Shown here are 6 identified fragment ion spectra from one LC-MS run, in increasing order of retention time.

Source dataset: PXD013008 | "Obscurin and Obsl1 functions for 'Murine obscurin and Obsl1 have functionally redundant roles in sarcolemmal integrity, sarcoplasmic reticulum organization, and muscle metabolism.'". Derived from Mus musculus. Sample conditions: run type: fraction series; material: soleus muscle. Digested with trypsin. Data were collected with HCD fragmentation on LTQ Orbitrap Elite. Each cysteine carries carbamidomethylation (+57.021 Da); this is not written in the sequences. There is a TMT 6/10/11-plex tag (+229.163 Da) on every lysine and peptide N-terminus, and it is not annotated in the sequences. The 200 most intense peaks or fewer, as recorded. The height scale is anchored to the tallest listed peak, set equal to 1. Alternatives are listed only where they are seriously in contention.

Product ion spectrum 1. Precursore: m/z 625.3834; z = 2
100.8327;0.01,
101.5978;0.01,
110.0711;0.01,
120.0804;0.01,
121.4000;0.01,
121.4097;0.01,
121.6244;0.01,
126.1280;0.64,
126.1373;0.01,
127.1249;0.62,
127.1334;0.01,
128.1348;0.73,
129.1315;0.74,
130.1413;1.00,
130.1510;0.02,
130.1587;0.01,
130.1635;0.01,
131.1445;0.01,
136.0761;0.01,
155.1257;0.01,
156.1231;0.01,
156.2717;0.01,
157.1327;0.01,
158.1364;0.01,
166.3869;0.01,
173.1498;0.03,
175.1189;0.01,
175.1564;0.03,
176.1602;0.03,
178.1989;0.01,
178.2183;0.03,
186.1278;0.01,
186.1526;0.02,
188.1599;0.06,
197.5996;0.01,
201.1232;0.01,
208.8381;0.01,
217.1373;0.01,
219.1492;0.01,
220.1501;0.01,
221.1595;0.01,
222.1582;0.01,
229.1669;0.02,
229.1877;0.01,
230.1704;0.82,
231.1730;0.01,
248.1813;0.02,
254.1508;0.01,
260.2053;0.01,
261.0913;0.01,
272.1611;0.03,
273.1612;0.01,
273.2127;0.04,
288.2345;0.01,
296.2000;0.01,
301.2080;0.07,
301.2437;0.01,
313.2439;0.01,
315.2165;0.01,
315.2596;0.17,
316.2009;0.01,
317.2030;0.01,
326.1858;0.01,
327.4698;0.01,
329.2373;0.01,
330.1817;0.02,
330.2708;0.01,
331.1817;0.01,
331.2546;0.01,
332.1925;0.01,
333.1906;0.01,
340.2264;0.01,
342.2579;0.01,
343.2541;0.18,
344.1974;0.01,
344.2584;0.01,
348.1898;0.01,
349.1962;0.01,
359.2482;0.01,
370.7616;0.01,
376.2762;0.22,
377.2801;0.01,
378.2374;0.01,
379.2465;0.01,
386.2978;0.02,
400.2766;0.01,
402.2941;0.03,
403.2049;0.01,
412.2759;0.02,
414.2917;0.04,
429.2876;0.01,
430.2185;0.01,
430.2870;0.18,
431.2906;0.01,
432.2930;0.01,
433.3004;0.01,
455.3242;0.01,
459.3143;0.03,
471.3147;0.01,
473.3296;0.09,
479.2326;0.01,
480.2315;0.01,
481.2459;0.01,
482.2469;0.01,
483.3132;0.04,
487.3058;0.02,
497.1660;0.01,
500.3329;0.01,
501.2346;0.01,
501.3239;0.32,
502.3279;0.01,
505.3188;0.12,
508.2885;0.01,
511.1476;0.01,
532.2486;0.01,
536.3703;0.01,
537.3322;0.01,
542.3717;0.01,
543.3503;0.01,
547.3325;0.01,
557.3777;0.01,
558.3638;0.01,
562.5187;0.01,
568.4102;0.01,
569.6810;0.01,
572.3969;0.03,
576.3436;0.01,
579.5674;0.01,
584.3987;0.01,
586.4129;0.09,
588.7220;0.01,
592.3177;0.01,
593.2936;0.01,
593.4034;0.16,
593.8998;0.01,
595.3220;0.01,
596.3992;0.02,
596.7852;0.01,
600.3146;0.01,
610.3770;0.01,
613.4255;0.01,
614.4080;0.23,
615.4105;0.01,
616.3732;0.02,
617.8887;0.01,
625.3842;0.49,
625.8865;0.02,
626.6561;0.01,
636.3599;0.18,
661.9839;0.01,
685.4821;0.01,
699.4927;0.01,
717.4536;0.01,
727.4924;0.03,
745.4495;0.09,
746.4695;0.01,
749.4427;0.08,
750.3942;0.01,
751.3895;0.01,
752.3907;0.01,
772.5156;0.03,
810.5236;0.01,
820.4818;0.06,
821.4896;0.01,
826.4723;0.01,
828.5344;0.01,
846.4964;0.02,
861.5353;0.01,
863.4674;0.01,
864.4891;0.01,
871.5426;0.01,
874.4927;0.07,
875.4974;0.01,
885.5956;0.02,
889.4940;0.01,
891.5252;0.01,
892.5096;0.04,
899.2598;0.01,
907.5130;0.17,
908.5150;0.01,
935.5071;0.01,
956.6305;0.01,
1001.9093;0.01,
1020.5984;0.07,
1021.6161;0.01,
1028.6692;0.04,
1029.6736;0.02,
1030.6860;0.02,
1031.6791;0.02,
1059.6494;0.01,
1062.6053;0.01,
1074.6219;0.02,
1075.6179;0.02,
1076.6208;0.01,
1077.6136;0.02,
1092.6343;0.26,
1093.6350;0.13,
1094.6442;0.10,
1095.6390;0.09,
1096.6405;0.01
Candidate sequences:
* LSAIMEK | 99%
PTMs: only the fixed ones; Explained intensity: 77%; Cleavages seen: 6 of 6; Precursor neutral mass: 1248.752 Da
Explained peaks: 126.1280 reporter, 127.1249 reporter, 127.1334 reporter, 128.1348 reporter, 129.1315 reporter, 130.1413 reporter, 131.1445 reporter, 230.1704 cleaved tag, 231.1730 cleaved tag M+1, 254.1508 int(SAI-H2O), 261.0913 int(ME), 272.1611 int(SAI), 315.2596 a1, 343.2541 b1, 344.2584 b1 M+1, 359.2482 y1-NH3, 376.2762 y1, 377.2801 y1 M+1, 402.2941 a2, 412.2759 b2-H2O, 430.2870 b2, 431.2906 b2 M+1, 432.2930 b2 M+2, 473.3296 a3, 483.3132 b3-H2O, 487.3058 y2-H2O, 501.3239 b3, 502.3279 b3 M+1, 505.3188 y2, 586.4129 a4, 596.3992 b4-H2O, 614.4080 b4, 615.4105 b4 M+1, 616.3732 precursor-H2O++, 625.3842 precursor++, 625.8865 precursor++ M+1, 636.3599 y3, 717.4536 a5, 745.4495 b5, 749.4427 y4, 820.4818 y5, 821.4896 y5 M+1, 846.4964 a6, 874.4927 b6, 875.4974 b6 M+1, 889.4940 y6-H2O, 907.5130 y6, 908.5150 y6 M+1

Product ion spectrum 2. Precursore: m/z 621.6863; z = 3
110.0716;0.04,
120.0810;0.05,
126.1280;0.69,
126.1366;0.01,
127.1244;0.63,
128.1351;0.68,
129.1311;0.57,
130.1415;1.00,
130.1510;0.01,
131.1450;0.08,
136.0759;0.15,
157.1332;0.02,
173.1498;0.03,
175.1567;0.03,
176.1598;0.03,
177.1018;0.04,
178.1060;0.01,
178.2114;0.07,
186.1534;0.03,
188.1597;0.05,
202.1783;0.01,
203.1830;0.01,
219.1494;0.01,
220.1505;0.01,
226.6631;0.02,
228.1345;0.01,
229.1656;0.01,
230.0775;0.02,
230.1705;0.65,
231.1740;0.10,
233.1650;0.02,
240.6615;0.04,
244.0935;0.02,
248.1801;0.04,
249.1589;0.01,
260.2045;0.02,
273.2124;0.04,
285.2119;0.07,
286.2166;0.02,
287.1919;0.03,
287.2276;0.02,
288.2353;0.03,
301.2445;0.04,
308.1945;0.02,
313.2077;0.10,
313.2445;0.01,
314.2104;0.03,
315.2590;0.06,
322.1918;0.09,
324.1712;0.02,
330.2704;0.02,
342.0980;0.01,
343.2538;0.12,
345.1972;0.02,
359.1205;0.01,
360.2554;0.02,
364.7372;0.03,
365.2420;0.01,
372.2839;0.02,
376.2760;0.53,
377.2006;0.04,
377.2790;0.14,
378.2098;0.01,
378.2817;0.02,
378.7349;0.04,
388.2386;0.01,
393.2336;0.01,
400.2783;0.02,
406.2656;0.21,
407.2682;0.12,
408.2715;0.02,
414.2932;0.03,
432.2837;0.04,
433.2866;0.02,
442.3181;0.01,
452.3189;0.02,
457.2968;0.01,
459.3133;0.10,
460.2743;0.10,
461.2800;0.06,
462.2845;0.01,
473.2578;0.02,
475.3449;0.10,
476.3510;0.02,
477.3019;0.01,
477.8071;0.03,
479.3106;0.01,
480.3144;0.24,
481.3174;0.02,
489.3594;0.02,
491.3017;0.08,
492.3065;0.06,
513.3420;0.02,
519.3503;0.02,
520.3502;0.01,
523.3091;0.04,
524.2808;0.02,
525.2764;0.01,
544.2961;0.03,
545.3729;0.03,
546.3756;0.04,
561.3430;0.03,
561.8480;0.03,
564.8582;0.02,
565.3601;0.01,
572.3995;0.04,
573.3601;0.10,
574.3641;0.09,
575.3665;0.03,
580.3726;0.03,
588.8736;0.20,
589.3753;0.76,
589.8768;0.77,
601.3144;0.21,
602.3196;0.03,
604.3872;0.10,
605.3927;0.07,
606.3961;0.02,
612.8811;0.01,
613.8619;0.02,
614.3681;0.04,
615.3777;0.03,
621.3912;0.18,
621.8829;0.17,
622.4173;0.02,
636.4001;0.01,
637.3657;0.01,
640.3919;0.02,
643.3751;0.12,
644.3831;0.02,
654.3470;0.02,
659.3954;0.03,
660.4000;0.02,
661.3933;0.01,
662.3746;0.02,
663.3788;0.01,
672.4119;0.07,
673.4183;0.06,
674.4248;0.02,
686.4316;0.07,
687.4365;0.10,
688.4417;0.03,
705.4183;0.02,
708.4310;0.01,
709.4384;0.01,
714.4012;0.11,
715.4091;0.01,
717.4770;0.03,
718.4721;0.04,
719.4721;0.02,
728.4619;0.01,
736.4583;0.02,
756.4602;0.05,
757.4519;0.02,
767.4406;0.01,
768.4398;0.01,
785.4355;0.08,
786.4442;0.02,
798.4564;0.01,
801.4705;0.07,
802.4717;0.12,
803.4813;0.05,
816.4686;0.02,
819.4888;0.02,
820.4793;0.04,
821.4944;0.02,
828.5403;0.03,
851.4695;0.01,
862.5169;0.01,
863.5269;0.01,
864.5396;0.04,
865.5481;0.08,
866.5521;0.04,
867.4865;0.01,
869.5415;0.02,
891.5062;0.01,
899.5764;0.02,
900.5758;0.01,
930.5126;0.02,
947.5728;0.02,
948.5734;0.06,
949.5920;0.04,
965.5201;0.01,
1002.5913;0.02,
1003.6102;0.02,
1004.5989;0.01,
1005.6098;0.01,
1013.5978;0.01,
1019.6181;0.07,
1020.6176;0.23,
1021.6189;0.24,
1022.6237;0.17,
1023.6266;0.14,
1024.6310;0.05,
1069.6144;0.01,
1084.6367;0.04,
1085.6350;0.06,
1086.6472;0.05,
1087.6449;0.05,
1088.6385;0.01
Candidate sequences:
* IHYLLNEDIM[+15.9949]K | 99%
PTMs: oxidation on M10; Explained intensity: 44%; Cleavages seen: 8 of 10; Precursor neutral mass: 1862.037 Da
Explained peaks: 110.0716 H immonium, 126.1280 reporter, 126.1366 reporter, 127.1244 reporter, 128.1351 reporter, 129.1311 reporter, 130.1415 reporter, 131.1450 reporter, 136.0759 Y immonium, 230.1705 cleaved tag, 231.1740 cleaved tag M+1, 240.6615 b2++, 315.2590 a1, 322.1918 b3++, 343.2538 b1, 376.2760 y1, 377.2790 y1 M+1, 378.2817 y1 M+2, 378.7349 b4++, 452.3189 a2, 459.3133 y2-CH4SO, 480.3144 b2, 481.3174 b2 M+1, 523.3091 y2, 572.3995 y3-CH4SO, 636.4001 y3, 643.3751 b3, 644.3831 b3 M+1, 728.4619 a4, 756.4602 b4, 816.4686 y5-CH4SO, 869.5415 b5, 930.5126 y6-CH4SO

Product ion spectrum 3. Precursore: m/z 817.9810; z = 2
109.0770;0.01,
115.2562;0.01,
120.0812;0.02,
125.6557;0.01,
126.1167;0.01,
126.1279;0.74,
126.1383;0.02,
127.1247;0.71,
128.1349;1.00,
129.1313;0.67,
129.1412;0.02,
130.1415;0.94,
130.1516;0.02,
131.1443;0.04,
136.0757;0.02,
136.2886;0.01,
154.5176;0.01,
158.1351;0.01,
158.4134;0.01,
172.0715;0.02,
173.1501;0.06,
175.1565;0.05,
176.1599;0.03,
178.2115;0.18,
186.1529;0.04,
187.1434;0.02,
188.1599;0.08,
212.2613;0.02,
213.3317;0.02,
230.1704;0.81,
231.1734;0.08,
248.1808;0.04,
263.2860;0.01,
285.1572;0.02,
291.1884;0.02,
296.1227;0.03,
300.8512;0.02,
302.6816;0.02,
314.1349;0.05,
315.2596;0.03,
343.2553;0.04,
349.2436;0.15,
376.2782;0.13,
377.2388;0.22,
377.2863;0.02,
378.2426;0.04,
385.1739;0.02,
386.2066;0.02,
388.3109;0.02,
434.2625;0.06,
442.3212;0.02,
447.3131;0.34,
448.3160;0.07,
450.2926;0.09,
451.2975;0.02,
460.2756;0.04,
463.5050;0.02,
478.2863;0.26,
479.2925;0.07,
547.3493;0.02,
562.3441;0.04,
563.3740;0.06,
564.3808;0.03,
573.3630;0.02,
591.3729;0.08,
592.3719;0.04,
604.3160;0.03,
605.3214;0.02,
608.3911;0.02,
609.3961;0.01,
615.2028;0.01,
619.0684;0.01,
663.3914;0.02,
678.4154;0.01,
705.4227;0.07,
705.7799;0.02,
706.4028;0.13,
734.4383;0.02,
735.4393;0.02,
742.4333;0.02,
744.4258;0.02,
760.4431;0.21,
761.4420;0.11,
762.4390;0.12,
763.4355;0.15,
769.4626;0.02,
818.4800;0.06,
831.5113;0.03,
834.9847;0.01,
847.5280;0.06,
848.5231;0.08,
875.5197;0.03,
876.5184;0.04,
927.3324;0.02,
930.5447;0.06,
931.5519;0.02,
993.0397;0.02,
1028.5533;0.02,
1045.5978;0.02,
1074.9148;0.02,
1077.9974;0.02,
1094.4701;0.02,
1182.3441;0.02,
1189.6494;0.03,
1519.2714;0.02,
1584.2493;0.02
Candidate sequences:
* FTINGLPTDAK | 99%
PTMs: only the fixed ones; Explained intensity: 81%; Cleavages seen: 10 of 10; Precursor neutral mass: 1633.947 Da
Explained peaks: 120.0812 F immonium, 126.1167 reporter, 126.1279 reporter, 127.1247 reporter, 128.1349 reporter, 129.1313 reporter, 129.1412 reporter, 130.1415 reporter, 131.1443 reporter, 172.0715 int(NG), 230.1704 cleaved tag, 231.1734 cleaved tag M+1, 285.1572 int(ING), 296.1227 int(PTD-H2O), 314.1349 int(PTD), 349.2436 a1, 376.2782 y1, 377.2388 b1, 378.2426 b1 M+1, 385.1739 int(PTDA), 386.2066 int(TING), 447.3131 y2, 448.3160 y2 M+1, 450.2926 a2, 451.2975 a2 M+1, 460.2756 b2-H2O, 478.2863 b2, 479.2925 b2 M+1, 562.3441 y3, 563.3740 a3, 564.3808 a3 M+1, 573.3630 b3-H2O, 591.3729 b3, 592.3719 b3 M+1, 663.3914 y4, 705.4227 b4, 734.4383 a5, 735.4393 a5 M+1, 742.4333 y5-H2O, 744.4258 b5-H2O, 760.4431 y5, 761.4420 y5 M+1, 762.4390 b5, 847.5280 a6, 875.5197 b6, 930.5447 y7, 931.5519 y7 M+1

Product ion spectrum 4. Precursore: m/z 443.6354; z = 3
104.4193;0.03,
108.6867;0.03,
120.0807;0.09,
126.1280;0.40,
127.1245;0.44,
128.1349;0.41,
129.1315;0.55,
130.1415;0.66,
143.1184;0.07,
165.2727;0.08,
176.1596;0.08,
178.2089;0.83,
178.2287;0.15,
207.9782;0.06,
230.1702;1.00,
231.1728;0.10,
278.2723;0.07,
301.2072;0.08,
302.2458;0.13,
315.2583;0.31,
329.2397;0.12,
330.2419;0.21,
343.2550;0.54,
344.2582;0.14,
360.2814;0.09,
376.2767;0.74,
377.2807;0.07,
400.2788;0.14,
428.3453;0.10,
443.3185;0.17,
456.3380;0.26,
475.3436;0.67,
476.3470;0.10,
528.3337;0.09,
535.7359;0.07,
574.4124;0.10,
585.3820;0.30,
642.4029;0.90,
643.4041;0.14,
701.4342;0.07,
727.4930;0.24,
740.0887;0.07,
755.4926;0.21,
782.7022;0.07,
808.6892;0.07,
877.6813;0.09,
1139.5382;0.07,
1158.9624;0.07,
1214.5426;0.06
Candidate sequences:
* LIEGLVVK | 99%
PTMs: only the fixed ones; Explained intensity: 73%; Cleavages seen: 7 of 7; Precursor neutral mass: 1327.884 Da
Explained peaks: 126.1280 reporter, 127.1245 reporter, 128.1349 reporter, 129.1315 reporter, 130.1415 reporter, 230.1702 cleaved tag, 231.1728 cleaved tag M+1, 315.2583 a1, 343.2550 b1, 344.2582 b1 M+1, 376.2767 y1, 377.2807 y1 M+1, 428.3453 a2, 456.3380 b2, 475.3436 y2, 476.3470 y2 M+1, 574.4124 y3, 585.3820 b3, 642.4029 b4, 643.4041 b4 M+1, 727.4930 y5-NH3, 755.4926 b5

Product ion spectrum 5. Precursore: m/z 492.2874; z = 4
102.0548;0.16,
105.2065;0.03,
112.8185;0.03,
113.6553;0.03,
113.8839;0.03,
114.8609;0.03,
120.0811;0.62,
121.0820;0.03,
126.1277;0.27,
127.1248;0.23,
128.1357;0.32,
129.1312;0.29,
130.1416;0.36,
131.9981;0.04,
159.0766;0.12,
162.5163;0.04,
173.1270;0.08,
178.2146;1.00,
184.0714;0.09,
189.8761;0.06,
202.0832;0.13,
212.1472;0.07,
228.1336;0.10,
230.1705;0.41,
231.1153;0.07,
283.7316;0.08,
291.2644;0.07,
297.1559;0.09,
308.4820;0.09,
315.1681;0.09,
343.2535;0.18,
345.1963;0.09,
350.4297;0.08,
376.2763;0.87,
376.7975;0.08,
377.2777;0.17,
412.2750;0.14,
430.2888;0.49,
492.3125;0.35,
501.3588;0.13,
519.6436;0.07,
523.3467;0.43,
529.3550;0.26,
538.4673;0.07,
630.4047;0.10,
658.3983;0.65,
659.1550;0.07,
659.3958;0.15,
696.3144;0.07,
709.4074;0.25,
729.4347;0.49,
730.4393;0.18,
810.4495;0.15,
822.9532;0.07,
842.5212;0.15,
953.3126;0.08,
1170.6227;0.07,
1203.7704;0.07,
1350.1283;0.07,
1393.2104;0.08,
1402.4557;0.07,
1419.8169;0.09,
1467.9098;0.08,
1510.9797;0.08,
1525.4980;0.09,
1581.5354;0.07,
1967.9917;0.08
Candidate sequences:
* LSVEALNSLTGEFK | 99%
PTMs: only the fixed ones; Explained intensity: 69%; Cleavages seen: 10 of 13; Precursor neutral mass: 1965.120 Da
Explained peaks: 102.0548 E immonium, 120.0811 F immonium, 126.1277 reporter, 127.1248 reporter, 128.1357 reporter, 129.1312 reporter, 130.1416 reporter, 159.0766 int(TG), 184.0714 int(NS-H2O), 202.0832 int(NS), 228.1336 int(LN), 230.1705 cleaved tag, 297.1559 int(LNS-H2O), 315.1681 int(LNS), 343.2535 b1, 376.2763 y1, 377.2777 y1 M+1, 412.2750 b2-H2O, 430.2888 b2, 501.3588 a3, 523.3467 y2, 529.3550 b3, 630.4047 a4, 658.3983 b4, 659.3958 b4 M+1, 709.4074 y4, 729.4347 b5, 730.4393 b5 M+1, 810.4495 y5, 842.5212 b6

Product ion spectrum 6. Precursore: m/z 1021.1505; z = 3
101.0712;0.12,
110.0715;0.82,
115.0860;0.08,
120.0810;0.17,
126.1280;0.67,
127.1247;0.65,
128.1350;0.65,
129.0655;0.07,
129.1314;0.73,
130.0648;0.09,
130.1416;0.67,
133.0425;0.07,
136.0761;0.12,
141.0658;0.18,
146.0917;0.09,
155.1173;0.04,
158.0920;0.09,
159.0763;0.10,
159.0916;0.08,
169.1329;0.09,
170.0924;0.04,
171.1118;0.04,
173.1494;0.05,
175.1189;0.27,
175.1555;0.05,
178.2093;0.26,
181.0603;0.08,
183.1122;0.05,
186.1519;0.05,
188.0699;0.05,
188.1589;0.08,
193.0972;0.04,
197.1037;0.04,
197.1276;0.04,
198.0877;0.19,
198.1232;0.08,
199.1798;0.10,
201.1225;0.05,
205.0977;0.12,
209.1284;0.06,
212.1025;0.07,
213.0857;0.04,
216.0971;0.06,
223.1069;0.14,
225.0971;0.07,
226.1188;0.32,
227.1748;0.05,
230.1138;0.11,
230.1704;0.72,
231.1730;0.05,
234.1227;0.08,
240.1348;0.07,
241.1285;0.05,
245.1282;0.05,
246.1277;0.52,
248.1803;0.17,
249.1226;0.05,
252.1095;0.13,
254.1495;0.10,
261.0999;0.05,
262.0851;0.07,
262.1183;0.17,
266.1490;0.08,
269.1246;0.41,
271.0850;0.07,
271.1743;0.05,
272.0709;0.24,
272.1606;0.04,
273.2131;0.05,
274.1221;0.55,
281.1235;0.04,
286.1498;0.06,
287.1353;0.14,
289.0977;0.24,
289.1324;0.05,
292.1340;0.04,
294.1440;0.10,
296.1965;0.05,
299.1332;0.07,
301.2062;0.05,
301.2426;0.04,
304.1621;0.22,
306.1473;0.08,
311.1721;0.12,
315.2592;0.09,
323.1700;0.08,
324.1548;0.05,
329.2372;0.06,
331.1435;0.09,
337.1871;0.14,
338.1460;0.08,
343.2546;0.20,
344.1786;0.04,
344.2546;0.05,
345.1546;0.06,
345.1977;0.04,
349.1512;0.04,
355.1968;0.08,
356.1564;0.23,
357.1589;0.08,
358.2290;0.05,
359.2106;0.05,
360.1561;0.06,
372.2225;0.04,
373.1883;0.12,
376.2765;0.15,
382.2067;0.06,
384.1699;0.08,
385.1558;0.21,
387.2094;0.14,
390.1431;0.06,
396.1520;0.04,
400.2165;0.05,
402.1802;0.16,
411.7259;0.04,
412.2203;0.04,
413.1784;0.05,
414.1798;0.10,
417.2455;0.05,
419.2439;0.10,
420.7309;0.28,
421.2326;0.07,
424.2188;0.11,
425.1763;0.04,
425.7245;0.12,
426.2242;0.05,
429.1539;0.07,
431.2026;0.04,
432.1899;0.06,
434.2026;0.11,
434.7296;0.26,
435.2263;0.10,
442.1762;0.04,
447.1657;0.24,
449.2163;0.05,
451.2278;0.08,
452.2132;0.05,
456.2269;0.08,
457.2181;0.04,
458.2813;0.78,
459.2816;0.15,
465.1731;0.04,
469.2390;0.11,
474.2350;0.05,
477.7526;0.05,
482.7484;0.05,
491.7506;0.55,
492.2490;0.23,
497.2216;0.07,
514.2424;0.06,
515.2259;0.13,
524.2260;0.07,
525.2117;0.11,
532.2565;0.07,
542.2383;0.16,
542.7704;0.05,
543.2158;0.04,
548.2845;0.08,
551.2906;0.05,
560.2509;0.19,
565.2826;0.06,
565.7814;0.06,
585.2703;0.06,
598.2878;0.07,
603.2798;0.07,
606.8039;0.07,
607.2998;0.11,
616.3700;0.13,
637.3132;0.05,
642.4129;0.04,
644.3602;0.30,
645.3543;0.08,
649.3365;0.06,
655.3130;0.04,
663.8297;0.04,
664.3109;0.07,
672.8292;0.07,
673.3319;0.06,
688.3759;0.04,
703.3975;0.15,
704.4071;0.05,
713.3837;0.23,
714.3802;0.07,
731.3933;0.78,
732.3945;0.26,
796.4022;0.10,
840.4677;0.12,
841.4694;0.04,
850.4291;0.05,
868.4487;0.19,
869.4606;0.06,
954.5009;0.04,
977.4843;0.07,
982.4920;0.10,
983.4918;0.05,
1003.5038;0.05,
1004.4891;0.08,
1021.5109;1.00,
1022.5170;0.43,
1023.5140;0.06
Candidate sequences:
* LDWSHNFTNM[+15.9949]LGYTDPQFTELMR | 99%
PTMs: oxidation on M10; Explained intensity: 45%; Cleavages seen: 13 of 22; Precursor neutral mass: 3060.430 Da
Explained peaks: 101.0712 Q immonium, 110.0715 H immonium, 120.0810 F immonium, 126.1280 reporter, 127.1247 reporter, 128.1350 reporter, 129.1314 reporter, 130.1416 reporter, 136.0761 Y immonium, 158.0920 y1-NH3, 159.0916 W immonium, 175.1189 y1, 230.1704 cleaved tag, 231.1730 cleaved tag M+1, 289.1324 y2-NH3, 315.2592 a1, 343.2546 b1, 344.1786 int(TEL), 344.2546 b1 M+1, 373.1883 int(PQF), 419.2439 y3, 425.7245 b5-H2O++, 426.2242 b5-H2O++ M+1, 432.1899 int(NM[+15.9949]LG), 434.7296 b5++, 435.2263 int(LGYT), 458.2813 b2, 459.2816 b2 M+1, 474.2350 int(PQFT), 482.7484 b6-H2O++, 491.7506 b6++, 492.2490 b6++ M+1, 548.2845 y4, 565.2826 b7++, 565.7814 b7++ M+1, 603.2798 int(PQFTE), 606.8039 b8-H2O++, 607.2998 b8-NH3++, 616.3700 a3, 644.3602 b3, 649.3365 y5, 663.8297 b9-H2O++, 664.3109 b9-NH3++, 672.8292 b9++, 673.3319 b9++ M+1, 703.3975 a4, 704.4071 a4 M+1, 713.3837 b4-H2O, 731.3933 b4, 732.3945 b4 M+1, 796.4022 y6, 868.4487 b5, 954.5009 a6, 982.4920 b6, 983.4918 b6 M+1, 1003.5038 y8-H2O, 1004.4891 y8-NH3